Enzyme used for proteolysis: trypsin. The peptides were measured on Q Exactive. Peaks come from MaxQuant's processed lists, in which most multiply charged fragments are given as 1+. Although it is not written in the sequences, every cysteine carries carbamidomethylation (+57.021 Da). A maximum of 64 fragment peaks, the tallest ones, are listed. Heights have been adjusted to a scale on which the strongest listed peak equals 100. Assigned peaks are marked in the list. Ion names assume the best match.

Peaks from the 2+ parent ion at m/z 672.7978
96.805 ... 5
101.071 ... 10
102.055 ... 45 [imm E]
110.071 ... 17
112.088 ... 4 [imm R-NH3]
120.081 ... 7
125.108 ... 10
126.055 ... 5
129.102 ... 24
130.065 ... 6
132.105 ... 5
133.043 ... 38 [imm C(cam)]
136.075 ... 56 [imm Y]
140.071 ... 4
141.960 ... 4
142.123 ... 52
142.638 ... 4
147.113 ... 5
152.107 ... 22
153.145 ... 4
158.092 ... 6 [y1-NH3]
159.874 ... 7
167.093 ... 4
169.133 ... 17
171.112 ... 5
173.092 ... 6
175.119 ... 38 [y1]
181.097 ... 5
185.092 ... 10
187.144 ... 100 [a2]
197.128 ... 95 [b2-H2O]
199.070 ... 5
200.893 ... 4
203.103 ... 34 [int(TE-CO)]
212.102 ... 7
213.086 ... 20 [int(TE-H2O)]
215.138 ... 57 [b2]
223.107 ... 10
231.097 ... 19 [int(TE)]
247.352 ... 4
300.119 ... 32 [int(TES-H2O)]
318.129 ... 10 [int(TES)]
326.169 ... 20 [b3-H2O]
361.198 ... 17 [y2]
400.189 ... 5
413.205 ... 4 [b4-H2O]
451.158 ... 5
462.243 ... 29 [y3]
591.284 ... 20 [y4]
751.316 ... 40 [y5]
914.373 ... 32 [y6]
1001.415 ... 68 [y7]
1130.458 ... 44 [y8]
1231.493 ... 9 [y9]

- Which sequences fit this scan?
  LTESYCETWR (0.99)

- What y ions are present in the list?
  y1, y2, y3, y4, y5, y6, y7, y8 and y9.